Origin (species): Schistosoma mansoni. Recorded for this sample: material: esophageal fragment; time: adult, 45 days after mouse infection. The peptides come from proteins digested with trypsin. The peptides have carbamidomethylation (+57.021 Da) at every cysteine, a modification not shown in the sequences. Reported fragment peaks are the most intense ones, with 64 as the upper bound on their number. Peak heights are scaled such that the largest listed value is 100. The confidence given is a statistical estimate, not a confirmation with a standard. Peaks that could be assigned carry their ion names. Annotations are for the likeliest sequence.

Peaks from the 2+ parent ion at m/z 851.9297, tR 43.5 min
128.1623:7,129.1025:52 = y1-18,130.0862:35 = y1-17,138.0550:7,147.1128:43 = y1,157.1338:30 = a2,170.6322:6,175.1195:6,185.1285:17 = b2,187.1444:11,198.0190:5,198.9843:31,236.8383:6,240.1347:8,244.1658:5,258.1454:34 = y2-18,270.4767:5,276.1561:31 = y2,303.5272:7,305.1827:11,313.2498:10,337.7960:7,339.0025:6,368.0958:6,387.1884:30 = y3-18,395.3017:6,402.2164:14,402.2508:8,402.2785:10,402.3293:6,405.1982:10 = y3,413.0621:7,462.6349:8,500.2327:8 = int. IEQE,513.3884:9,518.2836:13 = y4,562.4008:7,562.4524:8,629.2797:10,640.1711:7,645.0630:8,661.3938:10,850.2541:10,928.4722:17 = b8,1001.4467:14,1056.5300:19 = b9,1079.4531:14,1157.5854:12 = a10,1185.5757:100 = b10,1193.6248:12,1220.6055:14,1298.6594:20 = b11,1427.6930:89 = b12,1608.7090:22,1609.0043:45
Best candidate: ALEESRIEQELEEK
Chance of being right: 99%
PTMs: none
Formula: C71H119N19O29
Error: +1.6 ppm
Explained intensity: 59%
Bond coverage: 7 of 13
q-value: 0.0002
Protein: ANK_REP_REGION domain-containing protein (A0A3Q0KJ74)
Location: 652-665
Organism: Schistosoma mansoni
Measured neutral mass: 1701.845 Da
Residues whose order the peaks leave open: A1-L2, E3-E8